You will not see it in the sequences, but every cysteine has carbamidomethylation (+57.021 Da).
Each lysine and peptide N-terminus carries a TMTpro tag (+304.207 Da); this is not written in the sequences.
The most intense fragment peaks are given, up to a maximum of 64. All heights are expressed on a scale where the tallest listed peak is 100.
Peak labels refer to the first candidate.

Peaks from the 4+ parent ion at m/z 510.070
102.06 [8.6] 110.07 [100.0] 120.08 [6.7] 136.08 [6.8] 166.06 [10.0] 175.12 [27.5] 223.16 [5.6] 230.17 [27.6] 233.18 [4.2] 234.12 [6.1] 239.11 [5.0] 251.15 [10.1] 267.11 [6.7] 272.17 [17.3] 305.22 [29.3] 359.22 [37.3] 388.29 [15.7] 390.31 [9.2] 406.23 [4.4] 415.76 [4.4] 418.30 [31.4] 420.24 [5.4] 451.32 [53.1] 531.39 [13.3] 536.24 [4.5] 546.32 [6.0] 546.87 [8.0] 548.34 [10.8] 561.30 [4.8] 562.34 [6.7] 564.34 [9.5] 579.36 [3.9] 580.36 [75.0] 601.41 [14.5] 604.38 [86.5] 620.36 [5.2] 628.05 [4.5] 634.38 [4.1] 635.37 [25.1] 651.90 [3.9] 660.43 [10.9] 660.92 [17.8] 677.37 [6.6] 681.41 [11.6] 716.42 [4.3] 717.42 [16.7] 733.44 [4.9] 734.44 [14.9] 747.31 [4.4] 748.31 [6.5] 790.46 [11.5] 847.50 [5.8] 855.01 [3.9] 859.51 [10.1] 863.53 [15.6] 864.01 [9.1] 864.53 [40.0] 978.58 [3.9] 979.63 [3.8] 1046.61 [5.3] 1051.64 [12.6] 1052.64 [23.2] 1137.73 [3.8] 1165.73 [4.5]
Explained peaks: y_1 (451.32), y_2 (580.36), y_3 (717.42), y_3^2 (359.22), y_4^2 (415.76), b_1 (418.30), b_2 (531.39), b_3 (660.43), b_4^2 (546.87), b_5^2 (604.38), b_6^2 (660.92), a_1 (390.31), int. IH-CO (223.16), int. HE-CO (239.11), int. IH (251.15), int. HE (267.11), int. KD (548.34), int. LEKD (790.46), immonium E (102.06), immonium H (110.07), intact tag (305.22)
First choice: LLEKDIHEK
Estimated probability: 0.99
Alternatives: none in contention
Modifications: only the fixed ones | Molecular formula: C74[13C]21H160N16[15N]6O25 | Explained intensity: 57% | Backbone bonds with an ion: 8 of 8 | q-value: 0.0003 | Protein: RUN and FYVE domain-containing protein 2 (Rufy2, Q8R4C2) | Protein positions: 335-343 | Observed mass: 2036.251 Da
Another precursor seems to contribute: GTTAVLTEK [z=3] - b_3 (564.34), b_4 (635.37), y_3 (681.41), b_5 (734.44)

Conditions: In terms of species, the sample is from Mus musculus. The sample: material: medial prefrontal cortex. The peptides come from proteins digested with trypsin. The mass spectrometer was Orbitrap Fusion Lumos.